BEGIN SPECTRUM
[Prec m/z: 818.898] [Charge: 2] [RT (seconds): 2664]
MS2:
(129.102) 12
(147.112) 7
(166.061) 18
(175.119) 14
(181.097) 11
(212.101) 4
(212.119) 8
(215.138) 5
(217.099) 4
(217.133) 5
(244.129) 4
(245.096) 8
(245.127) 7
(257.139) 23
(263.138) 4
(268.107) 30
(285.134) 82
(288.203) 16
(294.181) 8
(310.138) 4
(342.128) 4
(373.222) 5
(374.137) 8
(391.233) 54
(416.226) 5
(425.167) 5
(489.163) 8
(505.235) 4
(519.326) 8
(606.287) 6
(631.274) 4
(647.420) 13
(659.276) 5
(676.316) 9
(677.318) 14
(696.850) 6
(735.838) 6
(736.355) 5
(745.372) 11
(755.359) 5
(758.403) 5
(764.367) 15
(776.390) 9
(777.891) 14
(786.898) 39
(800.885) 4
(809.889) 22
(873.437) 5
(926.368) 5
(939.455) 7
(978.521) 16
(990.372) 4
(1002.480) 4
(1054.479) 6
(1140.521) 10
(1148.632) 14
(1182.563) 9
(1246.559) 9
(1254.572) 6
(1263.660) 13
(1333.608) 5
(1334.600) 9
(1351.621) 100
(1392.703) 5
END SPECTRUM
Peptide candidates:
#1 M(ox)PEDGLSEDKKPFK - high, 99%
Molecular formula: C71H113N17O25S | Calculated mass: 1635.7814 Da | Backbone bonds with an ion: 10 of 13 | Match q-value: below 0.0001 | Measured neutral mass: 1635.781 Da
Fragment matches:
ion	m/z
y3	391.23
parent-CH4SO 2+	786.90
parent-H2O 2+	809.89
y8	978.52
y10	1148.63
y5	647.42
y11	1263.66
y1-H2O	129.10
y13 2+	745.37
b2-CH4SO	181.10
b11-CH4SO	1182.56
b11	1246.56
b2	245.10
y4	519.33
b3	374.14
y2	294.18
b4	489.16
y1	147.11
y12 2+	696.85
y3-H2O	373.22
b9-CH4SO	926.37
y12	1392.70
b4-CH4SO	425.17
b6	659.28
b9	990.37
a6	631.27
b3-CH4SO	310.14
a2	217.10
int(PED)	342.13

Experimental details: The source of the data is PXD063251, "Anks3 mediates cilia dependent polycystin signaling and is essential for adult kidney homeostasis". Sample source (organism): Mus musculus. Recorded for this sample: strain: Pkd1 flox/flox; Pax8rtTA; TetOCre; material: primary kidney cell culture; extract: anti-Anks3 immunoprecipitate, 75 kDa gel band. Cleavage enzyme: trypsin. The mass spectrometer used for acquisition was Q Exactive Plus.